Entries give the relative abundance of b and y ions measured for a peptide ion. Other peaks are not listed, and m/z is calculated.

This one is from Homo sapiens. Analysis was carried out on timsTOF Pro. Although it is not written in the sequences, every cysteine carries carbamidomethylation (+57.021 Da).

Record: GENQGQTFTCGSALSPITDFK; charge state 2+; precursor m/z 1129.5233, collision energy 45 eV
294.181;0.56 (y2)|301.114;0.86 (b3)|409.208;0.71 (y3)|429.173;0.94 (b4)|510.256;0.60 (y4)|614.253;0.82 (b6)|715.301;0.57 (b7)|720.393;0.67 (y6)|
807.425;0.75 (y7)|862.369;1.00 (b8)|920.509;0.86 (y8)|963.417;0.62 (b9)|1078.578;0.65 (y10)|1135.599;0.58 (y11)|1338.538;0.36 (b13)|1396.678;0.14 (y13)|
1451.622;0.39 (b14)

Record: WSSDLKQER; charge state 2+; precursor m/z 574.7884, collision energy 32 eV
274.119;0.28 (b2)|361.151;0.59 (b3)|432.220;0.09 (y3)|560.315;1.00 (y4)|589.262;0.53 (b5)|673.399;0.09 (y5)|788.426;0.20 (y6)|875.458;0.35 (y7)|
962.490;0.26 (y8)|974.458;0.34 (b8)

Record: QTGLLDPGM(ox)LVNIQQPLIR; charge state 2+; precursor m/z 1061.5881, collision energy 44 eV
230.114;0.48 (b2)|287.135;0.14 (b3)|288.203;0.32 (y2)|400.219;0.22 (b4)|498.340;1.00 (y4)|513.303;0.63 (b5)|626.398;0.25 (y5)|628.330;0.75 (b6)|
725.383;0.05 (b7)|754.457;0.52 (y6)|782.404;0.05 (b8)|867.541;0.10 (y7)|929.440;0.17 (b9)|981.584;0.43 (y8)|1042.524;0.15 (b10)|1080.652;0.18 (y9)|
1141.592;0.10 (b11)|1193.736;0.18 (y10)|1340.772;0.18 (y11)|1368.719;0.25 (b13)|1494.846;0.23 (y13)|1609.873;0.12 (y14)

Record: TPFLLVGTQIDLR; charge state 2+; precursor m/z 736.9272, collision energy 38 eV
288.203;0.67 (y2)|346.176;0.82 (b3)|403.230;0.30 (y3)|459.260;0.85 (b4)|516.314;0.07 (y4)|572.344;0.79 (b5)|644.373;0.33 (y5)|671.413;0.22 (b6)|
728.434;0.31 (b7)|745.420;0.23 (y6)|802.442;1.00 (y7)|901.510;0.84 (y8)|957.540;0.12 (b9)|1014.594;0.67 (y9)|1127.678;0.28 (y10)|1185.651;0.42 (b11)|
1274.747;0.39 (y11)

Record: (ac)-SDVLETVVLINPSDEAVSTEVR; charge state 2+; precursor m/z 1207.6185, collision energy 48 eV
344.145;0.32 (b3)|403.230;0.40 (y3)|457.229;0.42 (b4)|504.278;0.47 (y4)|586.272;0.82 (b5)|591.310;0.70 (y5)|687.320;0.41 (b6)|690.378;0.21 (y6)|
761.415;0.15 (y7)|786.388;1.00 (b7)|885.456;0.95 (b8)|890.458;0.35 (y8)|998.540;0.93 (b9)|1092.517;0.30 (y10)|1111.625;0.58 (b10)|1189.570;0.39 (y11)|
1303.612;0.26 (y12)|1416.697;0.58 (y13)|1529.781;0.44 (y14)